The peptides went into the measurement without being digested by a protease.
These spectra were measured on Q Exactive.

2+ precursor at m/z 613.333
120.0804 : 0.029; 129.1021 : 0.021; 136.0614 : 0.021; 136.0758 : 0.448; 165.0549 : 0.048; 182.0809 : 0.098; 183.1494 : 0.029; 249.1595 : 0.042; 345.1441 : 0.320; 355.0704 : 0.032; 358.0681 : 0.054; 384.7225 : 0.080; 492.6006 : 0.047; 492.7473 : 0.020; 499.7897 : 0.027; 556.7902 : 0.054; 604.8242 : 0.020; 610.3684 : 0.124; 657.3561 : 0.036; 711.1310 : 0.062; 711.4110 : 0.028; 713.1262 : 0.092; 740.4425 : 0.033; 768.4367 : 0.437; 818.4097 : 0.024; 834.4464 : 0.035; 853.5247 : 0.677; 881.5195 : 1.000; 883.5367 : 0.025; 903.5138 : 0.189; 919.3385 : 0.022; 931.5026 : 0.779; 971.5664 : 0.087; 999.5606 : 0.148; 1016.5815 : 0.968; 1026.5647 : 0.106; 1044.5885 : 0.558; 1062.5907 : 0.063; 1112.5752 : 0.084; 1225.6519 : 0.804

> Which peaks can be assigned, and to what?
182.0809 [y1], 345.1441 [y2], 1112.5752 [y9], 556.7902 [y9(2+)], 610.3684 [b5], 711.4110 [b6], 768.4367 [b7], 384.7225 [b7(2+)], 881.5195 [b8], 1044.5885 [b9], 1026.5647 [b9-H2O], 183.1494 [a2], 740.4425 [a7], 853.5247 [a8], 604.8242 [precursor-NH3(2+)], 1225.6519 [precursor], 136.0758 [Imm-Y]

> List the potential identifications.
{"IPRKDTGLYY": 0.99}

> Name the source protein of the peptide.
Cytochrome b5 reductase 4 (CYB5R4, Q7L1T6), residues 266 to 275.

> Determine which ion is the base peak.
m/z: 881.5195 | Ion: b8 | Description: the first 8 residues (IPRKDTGL), charge 1+

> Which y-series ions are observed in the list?
y1, y2 and y9.

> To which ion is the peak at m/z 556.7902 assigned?
The ion at m/z 556.7902 is y9(2+), corresponding to the last 9 residues (PRKDTGLYY), charge 2+.